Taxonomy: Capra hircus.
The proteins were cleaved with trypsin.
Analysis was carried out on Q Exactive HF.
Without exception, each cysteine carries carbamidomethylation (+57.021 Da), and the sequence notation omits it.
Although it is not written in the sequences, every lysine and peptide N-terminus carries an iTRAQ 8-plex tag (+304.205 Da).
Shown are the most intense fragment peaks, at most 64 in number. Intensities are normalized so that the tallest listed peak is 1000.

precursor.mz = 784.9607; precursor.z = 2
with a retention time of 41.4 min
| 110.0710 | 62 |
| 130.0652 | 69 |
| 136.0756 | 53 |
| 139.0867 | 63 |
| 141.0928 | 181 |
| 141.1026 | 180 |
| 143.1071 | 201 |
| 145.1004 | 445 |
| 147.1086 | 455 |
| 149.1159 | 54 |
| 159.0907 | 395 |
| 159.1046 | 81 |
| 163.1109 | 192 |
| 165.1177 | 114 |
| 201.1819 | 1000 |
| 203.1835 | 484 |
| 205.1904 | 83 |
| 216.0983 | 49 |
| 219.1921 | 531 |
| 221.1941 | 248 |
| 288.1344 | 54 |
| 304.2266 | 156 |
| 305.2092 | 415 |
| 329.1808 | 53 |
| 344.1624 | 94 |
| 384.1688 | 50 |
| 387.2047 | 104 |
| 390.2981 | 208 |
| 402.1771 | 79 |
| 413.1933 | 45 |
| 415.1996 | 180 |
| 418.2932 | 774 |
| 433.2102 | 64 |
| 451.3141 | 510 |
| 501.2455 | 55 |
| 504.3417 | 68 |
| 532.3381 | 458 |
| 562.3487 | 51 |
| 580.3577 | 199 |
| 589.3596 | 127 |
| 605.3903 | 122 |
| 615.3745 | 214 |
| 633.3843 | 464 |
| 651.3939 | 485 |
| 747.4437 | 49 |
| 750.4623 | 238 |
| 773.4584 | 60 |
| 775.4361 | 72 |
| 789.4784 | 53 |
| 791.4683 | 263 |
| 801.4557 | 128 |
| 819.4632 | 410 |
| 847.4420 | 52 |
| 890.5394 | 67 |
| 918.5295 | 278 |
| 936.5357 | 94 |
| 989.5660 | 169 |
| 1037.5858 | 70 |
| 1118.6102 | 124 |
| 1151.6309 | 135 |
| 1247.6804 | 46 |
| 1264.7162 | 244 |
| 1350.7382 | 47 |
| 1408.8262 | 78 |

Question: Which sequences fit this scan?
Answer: INTWVAEK (almost certain)

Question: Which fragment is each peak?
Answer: {"159.0907": "imm(W)", "216.0983": "NT internal", "288.1344": "TW internal", "305.2092": "intact tag", "390.2981": "a_1", "402.1771": "NTW internal", "418.2932": "b_1", "451.3141": "y_1", "501.2455": "NTWV internal", "504.3417": "a_2", "532.3381": "b_2", "562.3487": "y_2-H2O", "580.3577": "y_2", "605.3903": "a_3", "615.3745": "b_3-H2O", "633.3843": "b_3", "651.3939": "y_3", "750.4623": "y_4", "791.4683": "a_4", "801.4557": "b_4-H2O", "819.4632": "b_4", "890.5394": "a_5", "918.5295": "b_5", "936.5357": "y_5", "989.5660": "b_6", "1037.5858": "y_6", "1118.6102": "b_7", "1151.6309": "y_7"}